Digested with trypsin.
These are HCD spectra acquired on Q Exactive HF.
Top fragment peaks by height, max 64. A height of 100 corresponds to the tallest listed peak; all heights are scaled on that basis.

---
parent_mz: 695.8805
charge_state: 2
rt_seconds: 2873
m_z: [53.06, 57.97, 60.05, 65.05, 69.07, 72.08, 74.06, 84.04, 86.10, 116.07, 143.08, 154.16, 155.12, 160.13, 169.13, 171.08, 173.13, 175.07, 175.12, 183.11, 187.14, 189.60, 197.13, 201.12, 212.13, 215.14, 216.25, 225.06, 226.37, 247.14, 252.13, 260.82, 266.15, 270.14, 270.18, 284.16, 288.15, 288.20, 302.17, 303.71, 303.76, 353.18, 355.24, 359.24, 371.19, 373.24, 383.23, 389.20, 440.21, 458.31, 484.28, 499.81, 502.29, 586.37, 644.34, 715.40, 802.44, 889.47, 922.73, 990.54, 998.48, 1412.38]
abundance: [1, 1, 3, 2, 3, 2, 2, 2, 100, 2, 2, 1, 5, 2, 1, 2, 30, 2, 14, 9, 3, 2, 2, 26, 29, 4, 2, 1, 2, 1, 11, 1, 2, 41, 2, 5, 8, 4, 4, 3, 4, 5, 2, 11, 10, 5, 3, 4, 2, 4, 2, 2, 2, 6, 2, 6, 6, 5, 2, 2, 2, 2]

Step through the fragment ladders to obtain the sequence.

Precursor: m/z 695.8805; charge: 2+; neutral mass: 1389.746 Da.

Reading from the C-terminal end, the y series starts at water plus a proton (19.018):
y1 175.12: +156.10 = R
y2 288.20: +113.08 = L/I
y3 359.24: +71.04 = A
y4 458.31: +99.07 = V
y5 586.37: +128.06 = Q
y6 715.40: +129.03 = E
y7 802.44: +87.04 = S
y8 889.47: +87.03 = S
Delta (MH+ - last y): 501.28 = an unresolved gap

b ions read from the N-terminal end; the starting point is a proton (1.007):
b2 201.12: +200.11 = perhaps L/I + S, or T + V (order unknown)
b3 288.15: +87.03 = S
b5 502.29: +214.14 = perhaps L/I + T (order unknown)

Combined: {200.11}S{214.14}SSEQVALR. These steps give only the mass of each gap. Leu and Ile weigh the same, so both are written L.

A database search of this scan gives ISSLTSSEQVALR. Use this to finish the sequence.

- IS: calculated 200.116, observed 200.11
- LT: calculated 214.132, observed 214.14
Total: 1389.746 Da calculated, 1389.746 Da from the precursor.

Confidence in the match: confident
Peak assignments:
175.12,y1
288.20,y2
359.24,y3
458.31,y4
586.37,y5
715.40,y6
802.44,y7
889.47,y8
201.12,b2
288.15,b3
502.29,b5
183.11,b2-H2O
270.14,b3-H2O
383.23,b4-H2O
484.28,b5-H2O
173.13,a2
175.07,internal-SS
187.14,internal-LT-CO
197.13,internal-LT-H2O
215.14,internal-LT
284.16,internal-SLT-H2O
302.17,internal-SLT
389.20,internal-SSLT
60.05,imm S
72.08,imm V
74.06,imm T
84.04,imm E-H2O
86.10,imm L/I